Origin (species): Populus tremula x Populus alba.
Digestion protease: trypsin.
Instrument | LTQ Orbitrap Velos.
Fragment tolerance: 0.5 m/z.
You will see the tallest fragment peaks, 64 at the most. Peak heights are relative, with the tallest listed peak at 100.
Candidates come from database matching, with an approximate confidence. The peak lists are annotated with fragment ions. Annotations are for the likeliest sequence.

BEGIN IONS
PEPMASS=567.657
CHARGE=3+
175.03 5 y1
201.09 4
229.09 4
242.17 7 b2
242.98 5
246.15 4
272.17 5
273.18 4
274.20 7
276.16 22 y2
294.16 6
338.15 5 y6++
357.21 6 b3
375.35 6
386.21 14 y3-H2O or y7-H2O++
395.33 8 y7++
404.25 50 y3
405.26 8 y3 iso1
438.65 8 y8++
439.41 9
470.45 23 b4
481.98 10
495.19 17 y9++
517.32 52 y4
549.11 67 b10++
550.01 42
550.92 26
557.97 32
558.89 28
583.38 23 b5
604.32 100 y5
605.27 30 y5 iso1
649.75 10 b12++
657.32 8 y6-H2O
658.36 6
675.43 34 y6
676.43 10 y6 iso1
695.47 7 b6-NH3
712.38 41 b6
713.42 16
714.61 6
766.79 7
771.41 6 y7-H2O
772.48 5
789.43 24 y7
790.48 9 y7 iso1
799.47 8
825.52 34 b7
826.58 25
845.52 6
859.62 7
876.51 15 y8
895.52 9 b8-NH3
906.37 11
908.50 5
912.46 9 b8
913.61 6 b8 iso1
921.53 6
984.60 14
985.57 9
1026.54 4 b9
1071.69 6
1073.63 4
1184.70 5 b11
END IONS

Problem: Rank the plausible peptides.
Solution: LKDILEISNASLQTR (99%)

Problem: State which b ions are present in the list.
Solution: b2, b3, b4, b5, b6, b7, b8, b9, b10, b11 and b12.

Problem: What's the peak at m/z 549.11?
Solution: The ion observed at m/z 549.11 is b10++. It represents the first 10 residues (LKDILEISNA), charge 2+.